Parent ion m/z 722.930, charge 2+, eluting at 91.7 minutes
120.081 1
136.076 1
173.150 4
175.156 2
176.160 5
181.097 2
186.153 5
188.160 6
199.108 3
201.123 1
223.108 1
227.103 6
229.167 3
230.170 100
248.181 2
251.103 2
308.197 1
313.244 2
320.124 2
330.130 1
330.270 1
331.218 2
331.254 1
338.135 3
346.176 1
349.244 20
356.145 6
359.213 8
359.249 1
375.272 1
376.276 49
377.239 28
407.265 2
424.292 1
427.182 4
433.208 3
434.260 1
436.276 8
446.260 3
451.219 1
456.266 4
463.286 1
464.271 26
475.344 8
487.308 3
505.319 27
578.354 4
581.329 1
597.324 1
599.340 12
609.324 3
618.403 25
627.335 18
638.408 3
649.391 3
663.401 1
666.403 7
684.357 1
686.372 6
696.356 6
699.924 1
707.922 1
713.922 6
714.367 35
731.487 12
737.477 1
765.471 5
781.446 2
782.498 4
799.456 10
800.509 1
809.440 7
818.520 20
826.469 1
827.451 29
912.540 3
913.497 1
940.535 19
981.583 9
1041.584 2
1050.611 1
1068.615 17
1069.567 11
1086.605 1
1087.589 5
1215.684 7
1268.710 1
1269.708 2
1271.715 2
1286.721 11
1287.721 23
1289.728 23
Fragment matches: Imm-F 120.081 | Imm-Y 136.076 | internal SL 201.123 | internal SY-CO 223.108 | cleaved tag 230.170 | internal SY 251.103 | internal SYS-H2O 320.124 | internal SYS 338.135 | a1 349.244 | y1-NH3 359.249 | y1 376.276 | b1 377.239 | a2 436.276 | b2-H2O 446.260 | internal SYSL 451.219 | b2 464.271 | y2-H2O 487.308 | y2 505.319 | a3 599.340 | b3-H2O 609.324 | y3 618.403 | b3 627.335 | a4 686.372 | b4-H2O 696.356 | parent-H2O²⁺ 713.922 | b4 714.367 | y4 731.487 | a5 799.456 | y5-H2O 800.509 | b5-H2O 809.440 | y5 818.520 | b5 827.451 | a6 912.540 | b6 940.535 | y6 981.583 | y7-H2O 1050.611 | y7 1068.615
Peptide: (+229.16)-FSYSLLEK(+229.16) (good)
Chemical formula: C63[13C]8H111N11[15N]2O18; Calculated mass: 1443.8379 Da; Share of listed intensity explained: 71%; Species: Drosophila melanogaster; Observed mass: 1443.845 Da; Order taken from the database: none

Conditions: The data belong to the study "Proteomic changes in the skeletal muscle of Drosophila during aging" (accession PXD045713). The sample comes from Drosophila melanogaster. Recorded for this sample: run type: fraction series; strain: w1118; material: thorax (skeletal muscle), male; mixed conditions: age 1 week and 8 weeks; fraction: 9. Digestion: trypsin. The instrument in this experiment was Orbitrap Fusion; ions were fragmented by HCD.